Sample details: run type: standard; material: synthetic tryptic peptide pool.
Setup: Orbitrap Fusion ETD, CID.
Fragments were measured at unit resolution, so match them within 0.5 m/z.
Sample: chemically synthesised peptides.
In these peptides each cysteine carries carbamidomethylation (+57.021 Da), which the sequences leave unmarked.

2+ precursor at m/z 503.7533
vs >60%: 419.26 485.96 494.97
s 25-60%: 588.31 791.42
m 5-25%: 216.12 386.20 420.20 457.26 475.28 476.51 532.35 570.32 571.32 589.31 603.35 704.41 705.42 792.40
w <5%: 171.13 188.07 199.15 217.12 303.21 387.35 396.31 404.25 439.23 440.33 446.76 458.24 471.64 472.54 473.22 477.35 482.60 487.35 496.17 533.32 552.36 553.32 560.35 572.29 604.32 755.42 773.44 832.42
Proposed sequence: NTSTAIPM[+15.9949]R
Match probability: 0.99
Elemental formula: C40H71N13O15S; Explained intensity: 76%; Bond coverage: 7 of 8; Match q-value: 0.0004; Observed mass: 1005.492 Da
Peak identities: 188.07 [a(2)] | 199.15 [b(2)-NH3] | 216.12 [b(2)] | 303.21 [b(3)] | 386.20 [b(4)-H2O] | 404.25 [b(4)] | 419.26 [y(3)] | 420.20 [y(3) iso1] | 446.76 [y(8)²⁺] | 457.26 [b(5)-H2O] | 475.28 [b(5)] | 494.97 [parent-H2O²⁺] | 532.35 [y(4)] | 533.32 [y(4) iso1] | 570.32 [b(6)-H2O] | 588.31 [b(6)] | 589.31 [b(6) iso1] | 603.35 [y(5)] | 604.32 [y(5) iso1] | 704.41 [y(6)] | 705.42 [y(6) iso1] | 773.44 [y(7)-H2O] | 791.42 [y(7)] | 792.40 [y(7) iso1] | 832.42 [b(8)]